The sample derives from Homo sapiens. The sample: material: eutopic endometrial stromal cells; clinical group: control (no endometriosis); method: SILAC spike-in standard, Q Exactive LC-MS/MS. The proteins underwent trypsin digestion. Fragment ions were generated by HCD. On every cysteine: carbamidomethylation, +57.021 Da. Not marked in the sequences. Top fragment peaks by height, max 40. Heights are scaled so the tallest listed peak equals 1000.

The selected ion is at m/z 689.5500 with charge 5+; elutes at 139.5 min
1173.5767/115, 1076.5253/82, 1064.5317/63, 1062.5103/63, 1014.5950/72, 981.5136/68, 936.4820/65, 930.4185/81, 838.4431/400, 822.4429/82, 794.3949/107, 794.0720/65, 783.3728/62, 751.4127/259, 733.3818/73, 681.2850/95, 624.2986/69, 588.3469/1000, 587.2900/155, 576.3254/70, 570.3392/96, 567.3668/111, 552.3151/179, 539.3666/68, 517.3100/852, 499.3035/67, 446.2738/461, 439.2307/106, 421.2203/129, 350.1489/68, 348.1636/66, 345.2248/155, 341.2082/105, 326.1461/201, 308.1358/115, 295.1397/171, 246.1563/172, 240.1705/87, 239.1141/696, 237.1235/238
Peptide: THSLLGSGTTEENKENDLRPSLPQSYAATVAR isolated at M+1 - 0.70 or THSLLGSGTTEENKENDLRPSLPQ[+0.9840]SYAATVAR - 0.15 or none of these - 0.15
Protein: WD repeat domain phosphoinositide-interacting protein 1 (WIPI1, Q5MNZ9) | Protein's organism: Homo sapiens | Precursor neutral mass: 3442.714 Da (M+1 peak)
Fragment ions, assuming the first: 239.1141 = b2, 246.1563 = y2, 308.1358 = b3-H2O, 326.1461 = b3, 345.2248 = y3, 421.2203 = b4-H2O, 439.2307 = b4, 446.2738 = y4, 499.3035 = y5-H2O, 517.3100 = y5, 552.3151 = b5, 570.3392 = y6-H2O, 588.3469 = y6, 751.4127 = y7, 838.4431 = y8